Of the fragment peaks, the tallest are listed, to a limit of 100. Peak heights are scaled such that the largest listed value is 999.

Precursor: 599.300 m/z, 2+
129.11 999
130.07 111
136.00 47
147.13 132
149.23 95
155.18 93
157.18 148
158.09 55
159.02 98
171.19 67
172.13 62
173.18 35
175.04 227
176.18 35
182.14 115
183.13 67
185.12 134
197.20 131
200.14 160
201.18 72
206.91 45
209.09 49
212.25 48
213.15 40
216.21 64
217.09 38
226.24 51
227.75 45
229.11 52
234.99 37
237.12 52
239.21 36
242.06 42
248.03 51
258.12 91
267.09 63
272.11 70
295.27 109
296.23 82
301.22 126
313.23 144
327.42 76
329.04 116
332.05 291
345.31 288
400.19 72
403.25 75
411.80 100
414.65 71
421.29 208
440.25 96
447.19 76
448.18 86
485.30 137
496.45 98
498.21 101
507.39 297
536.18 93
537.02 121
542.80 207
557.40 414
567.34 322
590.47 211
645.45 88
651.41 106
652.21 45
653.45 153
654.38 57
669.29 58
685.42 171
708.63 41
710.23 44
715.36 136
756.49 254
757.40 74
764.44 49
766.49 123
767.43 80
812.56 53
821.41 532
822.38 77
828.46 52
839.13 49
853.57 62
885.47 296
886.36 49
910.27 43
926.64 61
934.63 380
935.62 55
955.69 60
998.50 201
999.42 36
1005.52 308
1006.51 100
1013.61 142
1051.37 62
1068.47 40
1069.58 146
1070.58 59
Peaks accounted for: [(1005.52, "b(9)-H2O"), (885.47, "y(7)"), (175.04, "y(1)"), (590.47, "precursor-H2O²⁺"), (998.50, "y(8)"), (685.42, "a(7)"), (200.14, "b(2)"), (157.18, "y(1)-H2O"), (1069.58, "y(9)"), (313.23, "b(3)"), (485.30, "y(3)"), (715.36, "y(5)"), (182.14, "b(2)-H2O"), (295.27, "b(3)-H2O"), (1070.58, "y(9) isotope"), (828.46, "y(6)"), (886.36, "y(7) isotope"), (999.42, "y(8) isotope")]
Putative peptide: KAIGIDDYM(+15.99)R, 99%
Modifications: oxidation on M9; Elemental formula: C51H84N14O17S; Bond coverage: 7 of 9; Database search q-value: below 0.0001; Taxon: Mycolicibacterium smegmatis; Measured neutral mass: 1196.585 Da; Order taken from the database: Y8-M9

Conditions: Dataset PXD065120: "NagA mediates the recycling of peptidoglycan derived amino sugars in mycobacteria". Taxonomy: Mycolicibacterium smegmatis. Experimental condition: material: whole cells; medium: Middlebrook 7H9; time: mid-exponential phase (OD600 0.8); genotype: wild type. Peptides were generated by digestion with trypsin. What were the spectra measured on? Orbitrap Fusion. The fragment scans are low resolution (about ±0.5 m/z).